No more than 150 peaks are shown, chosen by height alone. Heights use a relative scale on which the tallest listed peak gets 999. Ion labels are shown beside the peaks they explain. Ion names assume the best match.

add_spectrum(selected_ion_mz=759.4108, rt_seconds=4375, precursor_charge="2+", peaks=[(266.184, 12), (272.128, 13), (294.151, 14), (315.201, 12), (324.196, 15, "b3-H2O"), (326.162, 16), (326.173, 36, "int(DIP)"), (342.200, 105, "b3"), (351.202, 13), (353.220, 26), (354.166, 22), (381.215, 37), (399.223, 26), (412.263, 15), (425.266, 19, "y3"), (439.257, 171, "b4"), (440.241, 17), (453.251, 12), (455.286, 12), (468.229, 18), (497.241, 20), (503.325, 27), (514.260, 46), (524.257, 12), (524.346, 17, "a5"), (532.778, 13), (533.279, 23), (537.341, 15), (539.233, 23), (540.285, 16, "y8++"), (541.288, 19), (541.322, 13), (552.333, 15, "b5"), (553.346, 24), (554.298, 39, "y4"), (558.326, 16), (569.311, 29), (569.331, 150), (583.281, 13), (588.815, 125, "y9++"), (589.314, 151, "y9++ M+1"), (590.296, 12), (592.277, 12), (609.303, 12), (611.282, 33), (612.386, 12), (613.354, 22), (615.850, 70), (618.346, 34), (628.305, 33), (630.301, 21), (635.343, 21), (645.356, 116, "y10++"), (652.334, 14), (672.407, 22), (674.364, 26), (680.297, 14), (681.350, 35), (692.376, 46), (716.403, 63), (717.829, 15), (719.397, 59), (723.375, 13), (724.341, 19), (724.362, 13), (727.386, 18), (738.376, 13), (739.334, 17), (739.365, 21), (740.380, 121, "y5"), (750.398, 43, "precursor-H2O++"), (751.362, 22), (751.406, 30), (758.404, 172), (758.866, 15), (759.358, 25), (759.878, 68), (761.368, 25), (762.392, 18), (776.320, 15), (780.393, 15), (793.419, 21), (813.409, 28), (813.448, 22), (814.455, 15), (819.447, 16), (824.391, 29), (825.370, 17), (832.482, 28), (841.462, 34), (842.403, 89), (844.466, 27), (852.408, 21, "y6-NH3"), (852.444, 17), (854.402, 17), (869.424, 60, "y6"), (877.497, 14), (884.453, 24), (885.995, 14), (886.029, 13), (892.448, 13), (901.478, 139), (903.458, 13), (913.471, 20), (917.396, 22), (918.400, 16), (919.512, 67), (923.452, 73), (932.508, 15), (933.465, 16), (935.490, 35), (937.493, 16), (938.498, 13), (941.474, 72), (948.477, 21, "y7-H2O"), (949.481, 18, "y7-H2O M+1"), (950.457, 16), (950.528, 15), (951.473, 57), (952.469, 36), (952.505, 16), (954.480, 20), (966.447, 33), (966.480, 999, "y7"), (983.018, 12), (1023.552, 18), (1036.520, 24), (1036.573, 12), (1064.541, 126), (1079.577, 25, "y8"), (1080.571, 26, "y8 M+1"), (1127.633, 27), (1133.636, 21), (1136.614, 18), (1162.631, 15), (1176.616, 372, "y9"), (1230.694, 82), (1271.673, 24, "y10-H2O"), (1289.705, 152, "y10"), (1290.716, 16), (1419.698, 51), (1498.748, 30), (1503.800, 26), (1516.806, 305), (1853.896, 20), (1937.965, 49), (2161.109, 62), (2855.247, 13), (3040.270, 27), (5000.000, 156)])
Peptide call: LDIPIPEWELHR
Confidence: 99%
Formula: C71H108N18O19
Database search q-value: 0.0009
Residues the ladder does not order: L1-D2, L10-R12
Probable second peptide in the scan: EVLLYGQFPPIDK, charge 2, m/z 759.91; its peaks: 455.286 = b4, 569.331 = y5, 618.346 = b5, 716.403 = y6, 901.478 = y8, 1064.541 = y9, 1290.716 = y11

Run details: The origin of the sample is Adineta vaga. Proteolytic enzyme: trypsin. What were the spectra measured on? timsTOF Pro.